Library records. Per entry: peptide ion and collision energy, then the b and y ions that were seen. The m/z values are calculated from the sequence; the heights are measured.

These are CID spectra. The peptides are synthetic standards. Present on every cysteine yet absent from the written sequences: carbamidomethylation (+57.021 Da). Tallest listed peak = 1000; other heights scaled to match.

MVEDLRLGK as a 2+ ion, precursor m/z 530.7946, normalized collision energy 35
<peaks>
204.134:150 y(2)
231.116:300 b(2)
317.218:260 y(3)
360.159:80 b(3)
415.740:30 y(7) 2+
465.274:20 y(8) 2+
475.186:40 b(4)
588.270:50 b(5)
701.430:270 y(6)
744.371:90 b(6)
830.473:1000 y(7)
857.455:120 b(7)
914.476:40 b(8)
929.541:110 y(8)
</peaks>

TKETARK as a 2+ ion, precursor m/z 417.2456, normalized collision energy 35
<peaks>
147.113:610 y(1)
230.150:450 b(2)
344.193:80 b(6) 2+
359.193:60 b(3)
366.722:110 y(6) 2+
374.251:200 y(3)
460.240:20 b(4)
475.299:20 y(4)
531.277:80 b(5)
604.341:1000 y(5)
687.378:80 b(6)
</peaks>

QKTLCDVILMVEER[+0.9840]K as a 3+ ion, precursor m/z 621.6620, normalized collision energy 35
<peaks>
217.124:10 y(3) 2+
257.161:30 b(2)
304.198:30 y(2)
373.679:30 b(6) 2+
396.700:60 y(6) 2+
423.213:130 b(7) 2+
433.241:140 y(3)
453.242:120 y(7) 2+
471.293:190 b(4)
479.755:520 b(8) 2+
509.784:70 y(8) 2+
536.297:740 b(9) 2+
559.318:40 y(9) 2+
562.283:370 y(4)
601.817:1000 b(10) 2+
631.323:30 b(5)
651.351:400 b(11) 2+
661.352:350 y(5)
696.847:20 y(11) 2+
715.873:390 b(12) 2+
746.350:40 b(6)
780.394:130 b(13) 2+
792.392:350 y(6)
845.419:200 b(7)
858.937:410 b(14) 2+
867.960:40 y(14) 2+
905.476:190 y(7)
958.503:220 b(8)
1018.560:20 y(8)
1071.587:60 b(9)
</peaks>

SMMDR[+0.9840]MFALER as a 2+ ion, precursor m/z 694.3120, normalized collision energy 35
<peaks>
219.080:80 b(2)
304.162:440 y(2)
350.120:140 b(3)
377.140:20 b(6) 2+
417.246:600 y(3)
462.242:50 y(7) 2+
465.147:140 b(4)
488.283:1000 y(4)
585.276:960 y(9) 2+
622.232:280 b(5)
635.351:960 y(5)
650.796:220 y(10) 2+
753.273:240 b(6)
766.392:880 y(6)
900.341:330 b(7)
923.477:240 y(7)
971.378:150 b(8)
1038.504:510 y(8)
1084.462:230 b(9)
1169.544:300 y(9)
1213.505:220 b(10)
</peaks>

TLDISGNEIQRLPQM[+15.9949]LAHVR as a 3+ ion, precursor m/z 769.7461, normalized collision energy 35
<peaks>
274.187:10 y(2)
330.166:130 b(3)
411.246:30 y(3)
443.250:20 b(4)
482.283:20 y(4)
484.261:120 y(8) 2+
530.282:20 b(5)
540.803:10 y(9) 2+
587.304:20 b(6)
595.367:20 y(5)
614.320:70 b(11) 2+
618.853:80 y(10) 2+
670.862:40 b(12) 2+
682.883:70 y(11) 2+
701.346:10 b(7)
719.388:10 b(13) 2+
739.425:140 y(12) 2+
742.403:60 y(6)
803.946:80 y(13) 2+
830.389:20 b(8)
856.935:20 b(15) 2+
860.967:80 y(14) 2+
870.461:20 y(7)
889.478:400 y(15) 2+
932.994:890 y(16) 2+
943.473:20 b(9)
948.996:20 b(17) 2+
967.514:230 y(8)
989.536:250 y(17) 2+
1017.525:60 b(18) 2+
1047.050:1000 y(18) 2+
1067.060:20 b(19) 2+
1071.532:20 b(10)
1080.598:20 y(9)
1103.592:10 y(19) 2+
1227.633:10 b(11)
1340.717:40 b(12)
</peaks>

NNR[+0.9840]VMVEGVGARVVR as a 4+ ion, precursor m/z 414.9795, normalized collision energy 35
<peaks>
175.119:20 y(1)
200.803:20 y(5) 3+
229.093:60 b(2)
243.127:20 b(4) 2+
252.833:20 y(7) 3+
265.182:10 y(4) 2+
271.840:20 y(8) 3+
308.647:290 b(5) 2+
314.854:70 y(9) 3+
329.211:200 y(6) 2+
347.877:400 y(10) 3+
358.181:240 b(6) 2+
373.256:20 y(3)
378.746:80 y(7) 2+
386.178:60 b(3)
391.557:110 y(11) 3+
407.256:960 y(8) 2+
422.703:40 b(7) 2+
451.213:40 b(8) 2+
471.778:1000 y(9) 2+
476.942:230 y(13) 3+
485.247:140 b(4)
500.748:50 b(9) 2+
514.956:160 y(14) 3+
521.312:520 y(10) 2+
529.357:10 y(4)
564.777:20 b(11) 2+
586.832:110 y(11) 2+
600.394:20 y(5)
616.287:240 b(5)
715.356:70 b(6)
</peaks>

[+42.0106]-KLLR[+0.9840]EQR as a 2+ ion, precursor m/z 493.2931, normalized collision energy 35
<peaks>
171.113:180 b(1)
175.119:110 y(1)
277.687:10 b(4) 2+
284.197:270 b(2)
295.156:10 y(4) 2+
303.178:630 y(2)
342.208:20 b(5) 2+
351.698:20 y(5) 2+
397.281:310 b(3)
406.237:50 b(6) 2+
408.240:320 y(6) 2+
432.220:1000 y(3)
554.366:40 b(4)
589.305:390 y(4)
683.409:180 b(5)
702.389:460 y(5)
811.467:60 b(6)
815.473:530 y(6)
</peaks>

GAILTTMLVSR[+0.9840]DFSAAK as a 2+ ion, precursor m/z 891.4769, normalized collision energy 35
<peaks>
289.187:40 y(3)
376.219:30 y(4)
441.719:10 y(8) 2+
491.254:30 y(9) 2+
523.287:20 y(5)
547.796:30 y(10) 2+
557.329:10 b(6)
638.314:100 y(6)
663.840:20 y(12) 2+
688.370:70 b(7)
703.871:10 b(13) 2+
714.364:30 y(13) 2+
747.387:40 b(14) 2+
782.906:40 b(15) 2+
795.400:100 y(7)
801.454:130 b(8)
818.424:50 b(16) 2+
827.448:90 y(15) 2+
862.966:50 y(16) 2+
882.432:1000 y(8)
900.522:60 b(9)
981.500:140 y(9)
987.554:80 b(10)
1094.584:60 y(10)
1144.639:10 b(11)
1225.625:30 y(11)
1259.666:20 b(12)
1326.672:60 y(12)
1406.735:40 b(13)
1493.767:30 b(14)
1564.804:20 b(15)
1635.841:30 b(16)
</peaks>

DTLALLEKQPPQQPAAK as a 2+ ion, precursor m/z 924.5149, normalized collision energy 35
<peaks>
386.240:130 y(4)
401.203:40 b(4)
418.735:20 y(8) 2+
514.298:90 y(5)
555.314:10 b(10) 2+
627.371:60 b(6)
642.357:20 y(6)
667.869:40 b(12) 2+
724.417:30 y(13) 2+
739.410:90 y(7)
756.414:110 b(7)
759.936:60 y(14) 2+
816.478:20 y(15) 2+
836.462:1000 y(8)
867.001:90 y(16) 2+
884.509:70 b(8)
964.521:80 y(9)
1012.567:500 b(9)
1092.616:260 y(10)
1109.620:30 b(10)
1221.659:140 y(11)
1334.743:130 y(12)
1447.827:40 y(13)
1462.790:90 b(13)
1518.864:10 y(14)
1701.917:10 b(16)
</peaks>

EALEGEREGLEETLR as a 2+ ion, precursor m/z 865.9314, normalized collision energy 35
<peaks>
288.203:20 y(2)
314.171:20 b(3)
389.251:180 y(3)
473.746:10 y(8) 2+
500.235:60 b(5)
518.293:310 y(4)
551.796:400 y(9) 2+
607.288:30 b(11) 2+
616.318:30 y(10) 2+
629.278:40 b(6)
644.828:910 y(11) 2+
647.336:110 y(5)
671.810:50 b(12) 2+
709.350:40 y(12) 2+
722.334:30 b(13) 2+
760.420:50 y(6)
765.892:100 y(13) 2+
778.876:10 b(14) 2+
785.379:150 b(7)
801.410:1000 y(14) 2+
817.441:500 y(7)
914.421:150 b(8)
946.484:220 y(8)
971.443:30 b(9)
1084.527:110 b(10)
1102.585:60 y(9)
1213.570:340 b(11)
1342.612:280 b(12)
1443.660:60 b(13)
1556.744:140 b(14)
</peaks>

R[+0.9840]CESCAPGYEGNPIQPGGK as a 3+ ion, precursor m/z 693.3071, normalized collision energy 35
<peaks>
261.156:40 y(3)
318.123:10 b(2)
348.706:120 y(7) 2+
358.208:1000 y(4)
405.727:30 y(8) 2+
434.238:20 y(9) 2+
447.166:80 b(3)
460.173:20 b(8) 2+
486.267:140 y(5)
498.759:40 y(10) 2+
534.198:30 b(4)
541.705:110 b(9) 2+
580.291:30 y(11) 2+
599.351:30 y(6)
606.226:130 b(10) 2+
608.801:10 y(12) 2+
634.737:50 b(11) 2+
657.328:220 y(13) 2+
740.285:30 b(13) 2+
765.265:540 b(6)
796.827:270 b(14) 2+
810.447:60 y(8)
816.378:10 y(16) 2+
860.856:750 b(15) 2+
862.318:170 b(7)
867.468:160 y(9)
909.383:20 b(16) 2+
919.340:50 b(8)
966.404:20 b(18) 2+
996.511:70 y(10)
1082.403:110 b(9)
1211.446:50 b(10)
1268.467:20 b(11)
1382.510:130 b(12)
1384.686:30 y(14)
</peaks>

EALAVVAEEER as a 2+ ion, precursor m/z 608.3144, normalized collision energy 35
<peaks>
201.087:40 b(2)
304.162:70 y(2)
314.171:60 b(3)
385.208:90 b(4)
416.214:20 y(7) 2+
433.204:120 y(3)
451.733:40 y(8) 2+
484.277:320 b(5)
508.275:120 y(9) 2+
543.793:130 y(10) 2+
562.247:290 y(4)
583.345:280 b(6)
633.284:650 y(5)
654.382:120 b(7)
732.352:1000 y(6)
783.425:70 b(8)
831.421:410 y(7)
902.458:230 y(8)
912.467:50 b(9)
1015.542:40 y(9)
1041.510:50 b(10)
1086.579:10 y(10)
</peaks>

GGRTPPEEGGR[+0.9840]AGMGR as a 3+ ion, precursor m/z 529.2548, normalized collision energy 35
<peaks>
175.119:20 y(1)
232.140:140 y(2)
235.130:10 b(5) 2+
246.123:20 y(5) 2+
271.151:30 b(3)
283.656:20 b(6) 2+
324.666:60 y(6) 2+
348.177:100 b(7) 2+
353.177:50 y(7) 2+
363.181:150 y(3)
372.199:70 b(4)
381.687:170 y(8) 2+
412.698:290 b(8) 2+
420.202:1000 y(4)
441.209:240 b(9) 2+
446.209:110 y(9) 2+
469.720:240 b(10) 2+
491.239:820 y(5)
510.730:130 y(10) 2+
548.263:350 b(11) 2+
559.256:20 y(11) 2+
566.305:130 b(6)
583.781:700 b(12) 2+
607.783:70 y(12) 2+
612.292:120 b(13) 2+
648.325:70 y(6)
658.307:30 y(13) 2+
677.812:200 b(14) 2+
695.347:180 b(7)
705.346:80 y(7)
706.323:70 b(15) 2+
736.357:10 y(14) 2+
762.368:110 y(8)
824.390:190 b(8)
881.411:80 b(9)
891.410:30 y(9)
938.433:70 b(10)
</peaks>